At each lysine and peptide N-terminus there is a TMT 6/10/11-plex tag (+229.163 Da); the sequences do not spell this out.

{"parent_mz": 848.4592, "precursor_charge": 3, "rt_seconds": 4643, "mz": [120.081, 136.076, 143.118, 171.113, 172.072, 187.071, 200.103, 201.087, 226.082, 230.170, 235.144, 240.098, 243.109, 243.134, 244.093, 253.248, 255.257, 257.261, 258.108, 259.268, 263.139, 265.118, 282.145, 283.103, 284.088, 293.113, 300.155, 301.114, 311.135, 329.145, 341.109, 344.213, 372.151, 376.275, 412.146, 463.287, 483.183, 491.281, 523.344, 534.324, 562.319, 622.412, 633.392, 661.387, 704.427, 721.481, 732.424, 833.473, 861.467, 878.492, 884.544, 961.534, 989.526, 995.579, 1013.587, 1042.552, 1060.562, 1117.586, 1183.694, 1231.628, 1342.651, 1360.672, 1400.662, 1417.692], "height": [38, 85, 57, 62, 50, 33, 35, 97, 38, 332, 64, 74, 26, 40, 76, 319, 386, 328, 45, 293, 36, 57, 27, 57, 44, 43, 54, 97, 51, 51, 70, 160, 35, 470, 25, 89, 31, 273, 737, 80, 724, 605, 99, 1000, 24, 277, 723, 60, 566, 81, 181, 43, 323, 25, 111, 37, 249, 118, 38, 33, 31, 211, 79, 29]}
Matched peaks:
m/z 120.08: imm. F
m/z 136.08: imm. Y
m/z 143.12: int(AV-CO)
m/z 171.11: int(AV)
m/z 172.07: int(GN)
m/z 187.07: int(EG)
m/z 200.10: int(QA)
m/z 201.09: int(AE)
m/z 226.08: int(NE-H2O)
m/z 230.17: cleaved tag
m/z 235.14: int(YV-CO)
m/z 240.10: int(EQ-H2O)
m/z 243.11: int(AGN)
m/z 243.13: int(LE)
m/z 244.09: int(NE)
m/z 258.11: int(EQ)
m/z 263.14: int(YV)
m/z 265.12: int(EY-CO)
m/z 282.15: int(VAE-H2O)
m/z 283.10: int(GNE-H2O)
m/z 293.11: int(EY)
m/z 300.16: int(VAE)
m/z 301.11: int(GNE)
m/z 311.14: int(AEQ-H2O)
m/z 329.15: int(AEQ)
m/z 344.21: b1
m/z 372.15: int(AGNE)
m/z 376.28: y1
m/z 463.29: a2
m/z 491.28: b2
m/z 523.34: y2
m/z 534.32: a3
m/z 562.32: b3
m/z 622.41: y3
m/z 633.39: a4
m/z 661.39: b4
m/z 704.43: a5
m/z 721.48: y4
m/z 732.42: b5
m/z 833.47: a6
m/z 861.47: b6
m/z 884.54: y5
m/z 961.53: a7
m/z 989.53: b7
m/z 995.58: y6-H2O
m/z 1013.59: y6
m/z 1042.55: b8-H2O
m/z 1060.56: b8
m/z 1117.59: b9
m/z 1183.69: y8
m/z 1231.63: b10
m/z 1342.65: b11-H2O
m/z 1360.67: b11
m/z 1400.66: b12-NH3
m/z 1417.69: b12
Likeliest peptide: NFAVAEQAGNEGLEYVVFK
Conf.: 0.99
Mods: only the fixed ones
Cleavages seen: 18 of 18
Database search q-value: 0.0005
Residues the ladder does not order: none

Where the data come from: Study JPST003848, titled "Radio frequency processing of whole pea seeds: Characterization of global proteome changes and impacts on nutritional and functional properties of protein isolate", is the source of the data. This one is from Lathyrus oleraceus subsp. oleraceus. Sample conditions: material: seed protein isolate. enzyme=trypsin. MS/MS acquired on Q Exactive.